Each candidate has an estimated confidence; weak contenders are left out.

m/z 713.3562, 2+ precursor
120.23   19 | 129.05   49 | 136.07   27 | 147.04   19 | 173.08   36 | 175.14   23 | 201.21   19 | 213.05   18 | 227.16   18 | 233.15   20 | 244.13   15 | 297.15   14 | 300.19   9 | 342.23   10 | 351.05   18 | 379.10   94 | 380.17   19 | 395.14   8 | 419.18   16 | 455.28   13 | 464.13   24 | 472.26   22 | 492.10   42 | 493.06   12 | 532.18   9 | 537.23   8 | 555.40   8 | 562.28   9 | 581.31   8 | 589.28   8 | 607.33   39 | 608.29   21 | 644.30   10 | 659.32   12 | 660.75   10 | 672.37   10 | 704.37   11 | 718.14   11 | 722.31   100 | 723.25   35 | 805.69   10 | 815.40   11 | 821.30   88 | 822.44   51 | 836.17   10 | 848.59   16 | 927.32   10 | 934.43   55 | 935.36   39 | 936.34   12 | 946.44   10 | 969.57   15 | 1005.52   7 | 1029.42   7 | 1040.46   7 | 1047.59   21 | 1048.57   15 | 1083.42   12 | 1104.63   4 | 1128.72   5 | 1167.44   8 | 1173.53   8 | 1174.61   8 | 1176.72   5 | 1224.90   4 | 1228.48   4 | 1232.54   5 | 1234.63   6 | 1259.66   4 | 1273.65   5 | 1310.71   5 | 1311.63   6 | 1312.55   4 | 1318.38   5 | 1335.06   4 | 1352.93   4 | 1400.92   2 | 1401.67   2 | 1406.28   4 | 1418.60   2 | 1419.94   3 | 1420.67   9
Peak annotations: y6 722.31, b3 379.10, y7 821.30, y8 934.43, y7 isotope 822.44, b4 492.10, y8 isotope 935.36, y5 607.33, y6 isotope 723.25, a4 464.13, y1 175.14, y9 1047.59, y5 isotope 608.29, b3 isotope 380.17, a3 351.05, y3 419.18, y9 isotope 1048.57, b4 isotope 493.06, y5-H2O 589.28, y10²⁺ 581.31, y9-H2O 1029.42, y11 1311.63, b11-NH3 1234.63, b10 1104.63, y11 isotope 1312.55
Putative IDs:
- NC[Trioxidation]ILLVDSTPFR [leaning, 70%]
- another sequence or form [doubtful, 30%]

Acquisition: The sample was sourced from Xenopus laevis. Experimental condition: material: egg extract; extract: biotinylated H3.3 N-terminal tail peptide pull-down, streptavidin beads. The digestion used trypsin. Fragment spectra were generated by HCD and measured on Orbitrap Fusion. Fragment tolerance: 0.5 m/z.